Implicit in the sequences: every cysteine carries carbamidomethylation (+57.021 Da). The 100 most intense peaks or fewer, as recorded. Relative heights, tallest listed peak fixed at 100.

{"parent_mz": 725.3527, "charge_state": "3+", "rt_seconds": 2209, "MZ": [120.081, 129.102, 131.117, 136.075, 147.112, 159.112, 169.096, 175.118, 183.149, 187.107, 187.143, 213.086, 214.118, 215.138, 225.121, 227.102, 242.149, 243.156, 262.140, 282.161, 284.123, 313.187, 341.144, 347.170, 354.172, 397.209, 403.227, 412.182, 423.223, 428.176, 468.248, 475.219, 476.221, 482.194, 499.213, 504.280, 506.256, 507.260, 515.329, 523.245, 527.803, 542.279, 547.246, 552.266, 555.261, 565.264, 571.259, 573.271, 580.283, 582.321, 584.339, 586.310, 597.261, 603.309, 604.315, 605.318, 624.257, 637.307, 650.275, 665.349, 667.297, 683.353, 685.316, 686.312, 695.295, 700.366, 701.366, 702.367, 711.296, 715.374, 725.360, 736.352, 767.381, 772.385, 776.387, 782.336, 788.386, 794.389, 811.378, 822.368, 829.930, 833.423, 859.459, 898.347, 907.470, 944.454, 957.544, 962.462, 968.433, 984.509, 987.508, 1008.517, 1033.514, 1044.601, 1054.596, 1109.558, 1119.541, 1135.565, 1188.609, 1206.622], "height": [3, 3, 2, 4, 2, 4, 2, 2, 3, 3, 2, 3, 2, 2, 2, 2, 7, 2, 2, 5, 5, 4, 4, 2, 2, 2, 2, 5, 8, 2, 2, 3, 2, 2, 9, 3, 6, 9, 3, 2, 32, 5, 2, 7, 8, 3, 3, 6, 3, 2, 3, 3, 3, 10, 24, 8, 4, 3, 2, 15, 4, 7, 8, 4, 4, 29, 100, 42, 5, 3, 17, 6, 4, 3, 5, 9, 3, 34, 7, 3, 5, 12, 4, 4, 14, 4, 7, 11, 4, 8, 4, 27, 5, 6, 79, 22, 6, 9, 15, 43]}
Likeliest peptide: SVSPENAPDAPTTIEIEFEK
Probability: 99%
Monoisotopic mass: 2173.0427 Da
Precursor error: -2.9 ppm
Backbone bonds with an ion: 11 of 19
Matched peaks: 120.081 immonium F, 129.102 y(1)-H2O, 147.112 y(1), 159.112 a(2), 169.096 b(2)-H2O, 187.107 b(2), 284.123 internal-APD, 341.144 internal-PEN, 412.182 internal-PENA, 423.223 y(3), 428.176 internal-SPEN, 542.279 internal-PTTIE, 552.266 y(4), 624.257 internal-PENAPD, 665.349 y(5), 667.297 b(7)-H2O, 685.316 b(7), 772.385 y(14)-NH3²⁺, 776.387 y(6)-H2O, 794.389 y(6), 907.470 y(7), 968.433 b(10), 1008.517 y(8), 1109.558 y(9), 1188.609 y(10)-H2O, 1206.622 y(10)

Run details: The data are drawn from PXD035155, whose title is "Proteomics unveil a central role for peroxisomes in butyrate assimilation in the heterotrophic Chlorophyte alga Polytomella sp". Species of origin: Polytomella sp. SAG 198.80. Total cell proteins stacked in 12% SDS-PAGE, in-gel trypsin digestion; nanoLC-MS/MS on Ultimate 3000 RSLCnano with C18 column (80 min gradient) and Q Exactive HF; label-free MS1 quantification. Sample conditions: strain: SAG 198.80; material: cells; medium: HBP medium with butyrate (1 gC/L); time: exponential growth phase. The sample was digested using trypsin. Instrument for these spectra: Q Exactive HF.